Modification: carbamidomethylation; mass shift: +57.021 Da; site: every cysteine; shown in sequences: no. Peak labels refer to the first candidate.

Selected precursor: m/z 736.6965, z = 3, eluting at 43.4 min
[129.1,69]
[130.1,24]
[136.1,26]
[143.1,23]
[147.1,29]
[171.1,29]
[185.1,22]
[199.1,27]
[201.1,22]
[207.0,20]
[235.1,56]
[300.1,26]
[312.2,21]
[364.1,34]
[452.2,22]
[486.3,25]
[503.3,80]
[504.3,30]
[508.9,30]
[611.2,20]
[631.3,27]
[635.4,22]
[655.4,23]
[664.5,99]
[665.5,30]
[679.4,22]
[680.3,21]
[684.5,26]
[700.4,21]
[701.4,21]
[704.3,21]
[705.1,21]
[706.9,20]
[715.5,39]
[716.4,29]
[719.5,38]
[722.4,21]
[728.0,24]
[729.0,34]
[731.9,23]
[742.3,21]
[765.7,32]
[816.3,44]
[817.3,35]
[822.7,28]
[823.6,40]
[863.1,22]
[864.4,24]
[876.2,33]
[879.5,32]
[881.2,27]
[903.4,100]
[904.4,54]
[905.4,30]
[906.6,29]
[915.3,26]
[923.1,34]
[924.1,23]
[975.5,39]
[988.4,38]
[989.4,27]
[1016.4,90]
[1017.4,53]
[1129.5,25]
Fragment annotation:
  147.1 y1 +K
  503.3 y5
  631.3 y6 +K
  816.3 y8 +GQ
  903.4 y9 +S
  452.2 y9^2
  1016.4 y10 +I
  508.9 y10^2
  1129.5 y11 +I
  664.5 y13^2 +PT
  765.7 y15^2 +SD
  879.5 y17^2 +LD
  923.1 y18^2 +S
  235.1 b2 +M(ox)S
  364.1 b3 +E
  881.2 b8
  129.1 y1-18
  655.4 y13-18^2
  207.0 a2
  504.3 y5 iso1
  904.4 y9 iso1
  1017.4 y10 iso1
Call: M(ox)SESLDSDPTIISGQKPGTTK - almost certain, 99%
Mods: oxidation on M1 | Chemical formula: C91H154N24O37S | Theoretical neutral mass: 2207.0627 Da | Mass error: +2.2 ppm | Order not shown by the fragments: M1-S2, L5-D6, S7-D8, P9-T10, G14-Q15, P17-T20

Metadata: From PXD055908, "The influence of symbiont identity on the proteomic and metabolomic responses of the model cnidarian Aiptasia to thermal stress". Source organism: Exaiptasia diaphana. Digestion protease: trypsin. Spectra from Orbitrap Fusion Lumos, fragmentation method HCD. Fragment tolerance: 0.5 m/z.